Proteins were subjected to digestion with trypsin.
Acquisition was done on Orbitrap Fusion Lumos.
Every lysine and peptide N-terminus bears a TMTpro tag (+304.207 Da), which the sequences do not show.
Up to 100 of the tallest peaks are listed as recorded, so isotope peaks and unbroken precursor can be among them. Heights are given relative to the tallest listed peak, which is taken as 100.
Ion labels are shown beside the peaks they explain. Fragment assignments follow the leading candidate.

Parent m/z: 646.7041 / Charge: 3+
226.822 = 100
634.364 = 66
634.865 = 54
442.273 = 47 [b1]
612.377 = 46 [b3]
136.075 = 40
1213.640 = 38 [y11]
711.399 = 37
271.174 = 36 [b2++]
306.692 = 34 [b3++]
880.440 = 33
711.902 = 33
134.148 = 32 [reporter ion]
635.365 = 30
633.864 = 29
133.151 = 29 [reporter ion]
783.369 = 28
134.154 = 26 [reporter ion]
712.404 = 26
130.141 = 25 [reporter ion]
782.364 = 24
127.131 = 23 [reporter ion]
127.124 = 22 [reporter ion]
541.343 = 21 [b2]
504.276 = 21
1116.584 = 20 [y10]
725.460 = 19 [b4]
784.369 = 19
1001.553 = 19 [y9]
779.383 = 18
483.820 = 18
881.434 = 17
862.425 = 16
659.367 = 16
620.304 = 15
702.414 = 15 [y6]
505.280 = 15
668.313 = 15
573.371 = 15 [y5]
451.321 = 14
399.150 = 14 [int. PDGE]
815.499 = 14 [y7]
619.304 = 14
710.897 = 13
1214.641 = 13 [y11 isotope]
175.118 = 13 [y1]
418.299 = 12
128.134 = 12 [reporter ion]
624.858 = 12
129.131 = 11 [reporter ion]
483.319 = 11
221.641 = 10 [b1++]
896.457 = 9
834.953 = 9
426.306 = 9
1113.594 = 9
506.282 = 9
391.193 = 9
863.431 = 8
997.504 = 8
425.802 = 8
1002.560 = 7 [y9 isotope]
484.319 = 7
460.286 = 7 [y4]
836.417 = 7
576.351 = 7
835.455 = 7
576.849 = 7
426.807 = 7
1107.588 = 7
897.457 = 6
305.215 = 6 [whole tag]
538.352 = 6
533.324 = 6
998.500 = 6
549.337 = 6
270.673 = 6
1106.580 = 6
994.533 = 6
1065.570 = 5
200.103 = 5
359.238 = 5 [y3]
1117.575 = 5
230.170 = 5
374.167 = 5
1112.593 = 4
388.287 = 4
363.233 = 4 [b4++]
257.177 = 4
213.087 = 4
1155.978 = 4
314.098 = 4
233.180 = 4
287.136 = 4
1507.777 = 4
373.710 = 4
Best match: HVAIPDGELEITAIR
Probability: 99%
Modifications: only the fixed ones; Calculated mass: 1937.0907 Da; Error: -0.1 ppm; Explained intensity: 37%; Observed mass: 1937.090 Da
Looks chimeric with: LKDGEDPGYTLYDLSER, 4+, precursor 645.59. Ions: 391.193 y3; 504.276 y4; 619.304 y5; 782.364 y6